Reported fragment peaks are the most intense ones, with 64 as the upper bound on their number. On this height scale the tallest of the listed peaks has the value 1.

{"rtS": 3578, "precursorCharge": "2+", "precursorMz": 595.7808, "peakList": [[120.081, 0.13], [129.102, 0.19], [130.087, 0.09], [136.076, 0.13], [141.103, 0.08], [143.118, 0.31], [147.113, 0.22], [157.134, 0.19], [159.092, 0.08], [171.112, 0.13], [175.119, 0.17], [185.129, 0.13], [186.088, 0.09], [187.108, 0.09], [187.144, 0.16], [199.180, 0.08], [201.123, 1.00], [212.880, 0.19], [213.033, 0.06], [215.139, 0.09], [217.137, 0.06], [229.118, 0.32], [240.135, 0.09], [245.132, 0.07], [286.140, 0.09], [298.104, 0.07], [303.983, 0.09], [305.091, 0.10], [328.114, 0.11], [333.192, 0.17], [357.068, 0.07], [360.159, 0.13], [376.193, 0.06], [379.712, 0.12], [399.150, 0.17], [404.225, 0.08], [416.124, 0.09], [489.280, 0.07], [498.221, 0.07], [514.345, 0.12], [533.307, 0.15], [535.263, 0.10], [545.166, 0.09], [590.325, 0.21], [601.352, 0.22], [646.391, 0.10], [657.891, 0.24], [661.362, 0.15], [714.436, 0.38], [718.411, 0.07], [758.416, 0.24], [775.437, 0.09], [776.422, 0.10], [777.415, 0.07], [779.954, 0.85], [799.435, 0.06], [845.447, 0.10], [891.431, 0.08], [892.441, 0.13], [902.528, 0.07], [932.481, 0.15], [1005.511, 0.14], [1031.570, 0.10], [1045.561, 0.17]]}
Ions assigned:
147.113,y1
333.192,y2
533.307,y4
646.391,y5
775.437,y6
416.124,b4
545.166,b5
129.102,y1-H2O
130.087,y1-NH3
379.712,y6-NH3²⁺
213.033,b2-H2O
159.092,imm. W
Possible sequences:
* C[Pyro-carbamidomethyl]SGQELSLWK, leaning, 75%
* another sequence or form, doubtful, 25%

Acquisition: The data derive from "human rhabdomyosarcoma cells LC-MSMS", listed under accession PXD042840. The biological source of the sample is Homo sapiens. The sample: run type: blank. Protease used: trypsin. Recorded with HCD fragmentation (instrument: Q Exactive HF).